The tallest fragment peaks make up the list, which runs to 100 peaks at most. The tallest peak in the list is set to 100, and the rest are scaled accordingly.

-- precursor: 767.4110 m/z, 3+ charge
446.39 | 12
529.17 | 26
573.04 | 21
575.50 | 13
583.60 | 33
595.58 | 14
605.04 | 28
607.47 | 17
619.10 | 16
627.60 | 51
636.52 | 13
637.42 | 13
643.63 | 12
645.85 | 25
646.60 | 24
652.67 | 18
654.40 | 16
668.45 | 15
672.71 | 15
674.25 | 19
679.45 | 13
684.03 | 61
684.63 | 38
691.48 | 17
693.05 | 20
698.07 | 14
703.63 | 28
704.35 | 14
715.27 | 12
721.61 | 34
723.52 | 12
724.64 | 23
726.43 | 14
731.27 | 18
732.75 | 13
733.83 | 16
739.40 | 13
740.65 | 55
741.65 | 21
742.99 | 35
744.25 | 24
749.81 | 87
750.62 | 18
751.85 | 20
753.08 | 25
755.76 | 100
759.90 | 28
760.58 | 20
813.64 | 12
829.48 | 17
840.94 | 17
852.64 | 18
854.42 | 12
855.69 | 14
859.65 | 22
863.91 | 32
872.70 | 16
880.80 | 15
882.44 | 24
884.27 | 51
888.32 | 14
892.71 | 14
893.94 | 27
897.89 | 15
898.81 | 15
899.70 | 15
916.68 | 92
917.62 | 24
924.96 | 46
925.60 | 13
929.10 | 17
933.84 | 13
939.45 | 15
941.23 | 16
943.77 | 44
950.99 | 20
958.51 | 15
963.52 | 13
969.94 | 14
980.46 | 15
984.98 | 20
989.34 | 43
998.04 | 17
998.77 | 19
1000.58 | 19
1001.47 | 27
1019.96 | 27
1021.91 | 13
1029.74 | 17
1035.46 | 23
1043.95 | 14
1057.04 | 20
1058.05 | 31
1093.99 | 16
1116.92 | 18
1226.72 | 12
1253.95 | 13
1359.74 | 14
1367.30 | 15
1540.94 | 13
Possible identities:
1. (cam)-FTEPIVQALQSLGVNAELTGR 70%
2. other 30%
Precursor neutral mass: 2299.211 Da
Matched peaks:
m/z 679.45: y13++
m/z 998.04: y19++
m/z 744.25: b6
m/z 636.52: b11++
m/z 693.05: b12++
m/z 721.61: b13++
m/z 863.91: b16++
m/z 583.60: b10-H2O++
m/z 684.03: b12-H2O++

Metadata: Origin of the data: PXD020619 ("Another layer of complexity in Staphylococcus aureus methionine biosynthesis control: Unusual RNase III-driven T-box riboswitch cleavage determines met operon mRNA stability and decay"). Organism of origin: Staphylococcus aureus subsp. aureus str. Newman. The proteins were cleaved with trypsin. MS/MS fragmentation: CID. The fragment scans are low resolution (about ±0.5 m/z).